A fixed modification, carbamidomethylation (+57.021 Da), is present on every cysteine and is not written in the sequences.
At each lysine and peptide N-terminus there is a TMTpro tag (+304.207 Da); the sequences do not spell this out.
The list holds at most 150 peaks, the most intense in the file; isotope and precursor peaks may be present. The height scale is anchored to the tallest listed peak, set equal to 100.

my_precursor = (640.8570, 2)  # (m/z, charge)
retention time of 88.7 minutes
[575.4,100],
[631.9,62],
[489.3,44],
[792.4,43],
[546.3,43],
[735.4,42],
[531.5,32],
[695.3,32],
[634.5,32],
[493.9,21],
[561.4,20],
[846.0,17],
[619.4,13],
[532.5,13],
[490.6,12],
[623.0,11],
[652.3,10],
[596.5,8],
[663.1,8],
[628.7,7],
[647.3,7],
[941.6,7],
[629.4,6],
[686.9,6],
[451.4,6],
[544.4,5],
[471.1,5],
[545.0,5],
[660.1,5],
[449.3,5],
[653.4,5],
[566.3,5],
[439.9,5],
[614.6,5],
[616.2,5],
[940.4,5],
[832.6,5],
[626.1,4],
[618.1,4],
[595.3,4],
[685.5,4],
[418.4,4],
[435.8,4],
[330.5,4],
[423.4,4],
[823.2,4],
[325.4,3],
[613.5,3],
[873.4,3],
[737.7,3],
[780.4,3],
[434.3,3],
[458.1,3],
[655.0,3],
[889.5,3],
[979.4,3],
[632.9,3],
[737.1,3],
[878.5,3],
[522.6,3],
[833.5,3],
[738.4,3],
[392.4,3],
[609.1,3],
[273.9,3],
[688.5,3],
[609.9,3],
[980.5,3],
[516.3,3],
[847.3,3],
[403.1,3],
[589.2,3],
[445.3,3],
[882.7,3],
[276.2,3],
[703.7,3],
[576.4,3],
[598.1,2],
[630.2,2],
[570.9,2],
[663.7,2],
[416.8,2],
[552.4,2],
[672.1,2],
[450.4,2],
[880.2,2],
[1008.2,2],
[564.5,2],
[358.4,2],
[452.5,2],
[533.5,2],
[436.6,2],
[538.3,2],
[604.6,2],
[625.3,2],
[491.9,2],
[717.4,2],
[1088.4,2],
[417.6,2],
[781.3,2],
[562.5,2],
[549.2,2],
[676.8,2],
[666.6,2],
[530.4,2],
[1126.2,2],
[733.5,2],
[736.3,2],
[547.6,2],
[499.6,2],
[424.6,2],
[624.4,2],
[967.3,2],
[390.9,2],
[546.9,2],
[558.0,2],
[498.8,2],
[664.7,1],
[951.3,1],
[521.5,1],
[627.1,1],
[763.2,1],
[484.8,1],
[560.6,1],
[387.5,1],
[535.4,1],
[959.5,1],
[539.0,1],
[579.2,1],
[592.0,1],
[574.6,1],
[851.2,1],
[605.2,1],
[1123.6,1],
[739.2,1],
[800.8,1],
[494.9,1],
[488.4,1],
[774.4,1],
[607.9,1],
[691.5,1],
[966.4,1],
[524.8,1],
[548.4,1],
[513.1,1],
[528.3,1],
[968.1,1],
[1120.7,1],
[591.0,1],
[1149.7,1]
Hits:
1. ESLTGPPYL [95%]
Modifications: only the fixed ones; Elemental formula: C53[13C]7H94N10[15N]2O18; Intensity explained: 31%; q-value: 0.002; Protein: N-alpha-acetyltransferase 38, NatC auxiliary subunit (NAA38, Q9BRA0); Species: Homo sapiens; Observed mass: 1279.699 Da; Residues the ladder does not order: S2-L3, P7-L9
Assigned peaks:
489.3: y4
546.3: y5
647.3: y6
434.3: b1
634.5: b3
735.4: b4
792.4: b5
889.5: b6
629.4: y6-H2O
631.9: p-H2O^2
736.3: b4 M+1

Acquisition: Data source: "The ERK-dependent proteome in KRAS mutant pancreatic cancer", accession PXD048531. Source species: Homo sapiens. Sample conditions: material: cultured cells; health: pancreatic ductal adenocarcinoma (KRAS mutant); extract: total peptides (global proteome); multiplexed conditions: SCH772984 1 uM vs vehicle (DMSO), 1 h and 24 h; fraction: 16. Cleaved with trypsin. Spectra were recorded on Orbitrap Fusion Lumos using CID fragmentation. Fragment masses are of low resolution, good to about 0.5 m/z.